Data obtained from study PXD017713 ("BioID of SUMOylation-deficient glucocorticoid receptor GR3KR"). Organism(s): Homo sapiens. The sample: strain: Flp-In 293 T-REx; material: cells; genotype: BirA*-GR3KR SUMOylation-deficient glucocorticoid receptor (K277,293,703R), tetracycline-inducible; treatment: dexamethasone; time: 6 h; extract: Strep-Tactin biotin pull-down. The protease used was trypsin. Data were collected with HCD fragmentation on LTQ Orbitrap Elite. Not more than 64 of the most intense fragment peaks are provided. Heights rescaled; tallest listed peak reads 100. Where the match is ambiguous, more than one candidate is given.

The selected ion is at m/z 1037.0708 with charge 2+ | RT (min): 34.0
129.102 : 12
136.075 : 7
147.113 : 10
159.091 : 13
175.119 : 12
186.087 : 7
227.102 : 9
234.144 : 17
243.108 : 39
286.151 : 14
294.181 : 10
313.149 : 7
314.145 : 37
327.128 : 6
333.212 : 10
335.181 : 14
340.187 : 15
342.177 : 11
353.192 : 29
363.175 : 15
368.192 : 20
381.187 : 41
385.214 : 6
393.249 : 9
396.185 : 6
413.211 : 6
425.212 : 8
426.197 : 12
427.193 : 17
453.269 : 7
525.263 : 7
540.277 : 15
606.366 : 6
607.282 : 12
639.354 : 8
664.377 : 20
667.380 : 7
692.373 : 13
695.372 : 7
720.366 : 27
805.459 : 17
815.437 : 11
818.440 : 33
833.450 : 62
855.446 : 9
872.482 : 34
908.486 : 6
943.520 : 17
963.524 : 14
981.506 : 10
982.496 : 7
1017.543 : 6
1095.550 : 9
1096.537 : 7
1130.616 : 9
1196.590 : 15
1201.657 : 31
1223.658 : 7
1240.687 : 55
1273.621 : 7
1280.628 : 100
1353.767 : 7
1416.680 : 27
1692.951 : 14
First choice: VGSHPELLPSIAPSQNLVSK - 99%
Mods: none
Chemical formula: C92H153N25O29
Monoisotopic mass: 2072.1266 Da
Precursor error: +0.2 ppm
Share of listed intensity explained: 49%
Cleavages seen: 10 of 19
From protein: Nuclear receptor coactivator 6 (NCOA6, Q14686)
Location: 1954-1973
Taxon: Homo sapiens
Stretches of unproven order: V1-H4, P5-E6, P9-S10, P13-L17
Peaks accounted for: 147.11 y1, 234.14 y2, 333.21 y3, 872.48 y8, 943.52 y9, 1240.69 y12, 1353.77 y13, 1692.95 y16, 381.19 b4, 607.28 b6, 720.37 b7, 833.45 b8, 1017.54 b10, 1130.62 b11, 1201.66 b12, 1223.66 y12-NH3, 363.18 b4-H2O, 815.44 b8-H2O, 129.10 a2, 353.19 a4, 692.37 a7, 805.46 a8, 313.15 int(PSQ), 340.19 int(PEL), 427.19 int(PSQN), 453.27 int(PELL), 540.28 int(PSQNL)